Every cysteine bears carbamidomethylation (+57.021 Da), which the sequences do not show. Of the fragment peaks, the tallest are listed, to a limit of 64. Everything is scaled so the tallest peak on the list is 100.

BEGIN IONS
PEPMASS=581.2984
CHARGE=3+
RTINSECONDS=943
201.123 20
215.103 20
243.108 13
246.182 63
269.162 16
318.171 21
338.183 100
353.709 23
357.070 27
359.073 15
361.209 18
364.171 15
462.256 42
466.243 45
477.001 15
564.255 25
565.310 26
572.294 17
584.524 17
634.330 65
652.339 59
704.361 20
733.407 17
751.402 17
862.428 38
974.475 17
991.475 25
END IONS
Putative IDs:
#1 K[Lactyl]HQVSVEGTNQTDVK, probability 75%
Measured neutral mass: 1740.873 Da
Ions assigned: 246.182 (y(2)), 361.209 (y(3)), 462.256 (y(4)), 704.361 (y(6)), 862.428 (y(8)), 991.475 (y(9)), 338.183 (b(2)), 466.243 (b(3)), 565.310 (b(4)), 652.339 (b(5)), 751.402 (b(6)), 634.330 (b(5)-H2O), 733.407 (b(6)-H2O), 215.103 (int(DV)), 243.108 (int(NQ))

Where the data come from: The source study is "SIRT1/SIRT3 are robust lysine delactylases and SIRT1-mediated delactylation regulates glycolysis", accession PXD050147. Organism: Homo sapiens. HepG2 cell lysates were digested in solution with trypsin. Peptides were enriched with pan anti-Kla or pan anti-Kac antibody beads in NETN buffer, eluted with 0.1% TFA, and analysed label-free on a Q Exactive HF. Conditions of this sample: strain: HepG2; material: cells; health: hepatoblastoma; genotype: SIRT1 knockout; extract: lysine lactylation peptide enrichment (pan anti-Kla). The protein sample was treated with trypsin for digestion. Fragmentation by HCD; spectra measured on Q Exactive HF.